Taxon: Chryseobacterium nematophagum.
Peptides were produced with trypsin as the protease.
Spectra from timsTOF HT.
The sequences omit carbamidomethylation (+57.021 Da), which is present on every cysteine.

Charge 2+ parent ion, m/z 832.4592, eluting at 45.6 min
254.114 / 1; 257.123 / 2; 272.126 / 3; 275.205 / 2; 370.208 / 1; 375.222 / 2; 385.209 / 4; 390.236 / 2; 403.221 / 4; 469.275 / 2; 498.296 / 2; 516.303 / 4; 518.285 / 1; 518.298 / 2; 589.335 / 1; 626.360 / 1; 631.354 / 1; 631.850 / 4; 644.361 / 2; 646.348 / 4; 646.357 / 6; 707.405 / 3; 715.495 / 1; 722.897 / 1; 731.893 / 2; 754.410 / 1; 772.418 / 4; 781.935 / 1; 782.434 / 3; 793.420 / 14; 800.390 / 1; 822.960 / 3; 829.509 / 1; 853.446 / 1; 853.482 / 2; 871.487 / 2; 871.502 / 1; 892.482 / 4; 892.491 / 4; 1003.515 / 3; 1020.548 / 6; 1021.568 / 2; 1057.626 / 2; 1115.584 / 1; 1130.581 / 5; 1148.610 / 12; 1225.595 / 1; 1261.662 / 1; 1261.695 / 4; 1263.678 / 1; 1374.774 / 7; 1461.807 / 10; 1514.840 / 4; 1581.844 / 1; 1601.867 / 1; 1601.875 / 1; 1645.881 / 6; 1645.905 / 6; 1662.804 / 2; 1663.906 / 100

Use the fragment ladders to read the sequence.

Precursor record: m/z 832.4592 | charge 2+ | neutral mass 1662.904 Da.

From a start of water plus a proton (19.018), the y ions read from the C-terminal end:
y2 275.205: +256.187 = maybe K + K
y3 390.236: +115.031 = D
y4 518.298: +128.062 = Q
y5 589.335: +71.037 = A
y6 646.348: +57.013 = G
y7 793.420: +147.072 = F
y8 892.491: +99.071 = V
y9 1020.548: +128.057 = Q
y10 1148.610: +128.062 = Q
y11 1261.695: +113.085 = L/I
y12 1374.774: +113.079 = L/I
y13 1461.807: +87.033 = S
Last y ion to MH+: 202.10 = maybe T + T

The b series goes from the N-terminus, and its starting value is a proton (1.007):
b(n) 403.221: +402.214 = a gap (residues unknown)
b(n) 516.303: +113.082 = L/I
b(n) 644.361: +128.058 = Q
b(n) 772.418: +128.057 = Q
b(n) 871.487: +99.069 = V

That gives [202.10 Da]SLLQQVFGAQD[256.187 Da]; these steps do not settle the rest. Each L may be isoleucine.

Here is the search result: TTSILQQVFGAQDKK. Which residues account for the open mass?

Gap 202.10 -> TT (202.095)
Gap 256.187 -> KK (256.190)
Whole peptide: calculated 1662.894 Da, measured 1662.904.

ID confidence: 0.99
Identified fragments:
mz,ion
257.123,internal GAQ
272.126,b3-H2O
275.205,y2
370.208,internal LQQ
375.222,a4
385.209,b4-H2O
390.236,y3
403.221,b4
469.275,internal LQQV
498.296,b5-H2O
516.303,b5
518.298,y4
589.335,y5
626.360,b6-H2O
631.354,y11^2
644.361,b6
646.348,y6
722.897,y13-NH3^2
754.410,b7-H2O
772.418,b7
781.935,y14^2
793.420,y7
853.482,b8-H2O
871.487,b8
892.491,y8
1003.515,y9-NH3
1020.548,y9
1130.581,y10-H2O
1148.610,y10
1261.695,y11
1374.774,y12
1461.807,y13
1663.906,parent